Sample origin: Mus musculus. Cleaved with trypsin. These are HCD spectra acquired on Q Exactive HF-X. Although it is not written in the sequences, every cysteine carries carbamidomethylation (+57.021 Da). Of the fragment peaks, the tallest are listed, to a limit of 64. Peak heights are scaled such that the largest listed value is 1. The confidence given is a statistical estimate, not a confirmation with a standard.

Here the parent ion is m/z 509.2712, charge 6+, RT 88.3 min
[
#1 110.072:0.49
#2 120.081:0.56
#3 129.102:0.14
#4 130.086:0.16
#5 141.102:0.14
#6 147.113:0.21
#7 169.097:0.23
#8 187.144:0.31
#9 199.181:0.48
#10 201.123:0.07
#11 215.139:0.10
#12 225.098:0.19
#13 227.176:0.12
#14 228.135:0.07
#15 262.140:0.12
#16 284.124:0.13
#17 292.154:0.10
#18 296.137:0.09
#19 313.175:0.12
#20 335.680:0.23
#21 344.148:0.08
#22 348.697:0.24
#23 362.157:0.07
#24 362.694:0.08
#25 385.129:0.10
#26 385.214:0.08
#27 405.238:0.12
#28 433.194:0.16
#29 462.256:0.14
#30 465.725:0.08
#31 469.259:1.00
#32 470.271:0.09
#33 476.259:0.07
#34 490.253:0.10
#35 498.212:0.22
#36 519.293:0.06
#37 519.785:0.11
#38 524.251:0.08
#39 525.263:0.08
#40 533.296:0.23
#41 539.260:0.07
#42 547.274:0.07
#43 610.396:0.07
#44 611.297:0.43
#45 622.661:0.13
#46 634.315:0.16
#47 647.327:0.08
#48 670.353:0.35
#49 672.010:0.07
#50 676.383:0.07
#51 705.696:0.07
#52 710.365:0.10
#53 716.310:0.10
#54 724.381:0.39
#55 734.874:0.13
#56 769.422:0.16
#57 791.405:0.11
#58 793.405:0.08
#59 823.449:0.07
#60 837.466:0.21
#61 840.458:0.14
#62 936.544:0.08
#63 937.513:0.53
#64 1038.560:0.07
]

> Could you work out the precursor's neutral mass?
The expression (m/z − 1.00728) × 6 evaluates to 3049.584 Da.

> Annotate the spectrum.
147.113  y1
262.140  y2
462.256  y4
533.296  y5
670.353  y6
335.680  y6^2
769.422  y7
385.214  y7^2
840.458  y8
937.513  y9
469.259  y9^2
313.175  y9^3
1038.560  y10
519.785  y10^2
734.874  y14^2
490.253  y14^3
634.315  y18^3
672.010  y19^3
705.696  y20^3
227.176  b2
611.297  b5
724.381  b6
362.694  b6^2
837.466  b7
519.293  b9^2
622.661  b17^3
129.102  y1-H2O
130.086  y1-NH3
199.181  a2
141.102  PA-CO internal
169.097  PA internal
187.144  TL-CO internal
201.123  LS internal
215.139  TL internal
225.098  SH internal
284.124  PAD internal
296.137  ASH internal
344.148  SHH-H2O internal
362.157  SHH internal
385.129  SHC internal
433.194  ASHH internal
476.259  PAVHA internal
498.212  LSHC internal
110.072  Imm-H
120.081  Imm-F

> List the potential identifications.
LLSHCLLVTLASHHPADFTPAVHASLDK [99%]

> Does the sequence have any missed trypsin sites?
None present.

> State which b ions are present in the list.
b2, b5, b6, b7, b9 and b17.

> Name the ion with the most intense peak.
The peak at m/z 469.259 is assigned to y9^2, which represents the last 9 residues (PAVHASLDK), charge 2+.

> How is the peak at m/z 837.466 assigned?
The peak at m/z 837.466 belongs to b7, i.e. the first 7 residues (LLSHCLL), charge 1+.